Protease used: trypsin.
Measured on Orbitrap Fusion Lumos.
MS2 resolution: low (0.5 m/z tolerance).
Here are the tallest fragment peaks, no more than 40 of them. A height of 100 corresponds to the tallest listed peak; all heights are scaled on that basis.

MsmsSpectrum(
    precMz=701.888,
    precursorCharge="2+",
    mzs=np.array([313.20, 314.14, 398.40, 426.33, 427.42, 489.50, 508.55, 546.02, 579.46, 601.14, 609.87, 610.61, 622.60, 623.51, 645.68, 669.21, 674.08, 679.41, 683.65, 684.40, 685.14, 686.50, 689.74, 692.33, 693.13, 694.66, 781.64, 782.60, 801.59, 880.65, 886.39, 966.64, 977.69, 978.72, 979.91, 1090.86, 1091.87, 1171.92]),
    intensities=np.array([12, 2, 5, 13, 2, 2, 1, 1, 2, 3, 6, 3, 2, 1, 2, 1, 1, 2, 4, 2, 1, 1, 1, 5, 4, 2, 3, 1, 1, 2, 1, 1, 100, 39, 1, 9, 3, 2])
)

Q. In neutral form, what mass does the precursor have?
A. M = (m/z − 1.00728) × 2 = 1401.761 Da.

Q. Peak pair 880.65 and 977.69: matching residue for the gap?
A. Gap of 97.04 observed, consistent with residue mass 97.05 for proline (P).

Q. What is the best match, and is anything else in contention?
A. IAQIPVSDAYLGR
Match confidence: confident

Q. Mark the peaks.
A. y9+ (977.69) | y9+ M+1 (978.72) | b4+ (426.33) | b3+ (313.20) | y10+ (1090.86) | y11++ (609.87) | a4+ (398.40) | y10+ M+1 (1091.87) | y11-H2O++ (601.14) | y7+ (781.64) | y8+ (880.65) | b4+ M+1 (427.42) | y7+ M+1 (782.60)

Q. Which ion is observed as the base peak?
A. You are looking at y9+ at m/z 977.69, which corresponds to the last 9 residues (PVSDAYLGR), charge 1+.

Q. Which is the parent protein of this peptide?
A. ATP synthase subunit alpha (atpA, C7B2E9), residues 95 to 107.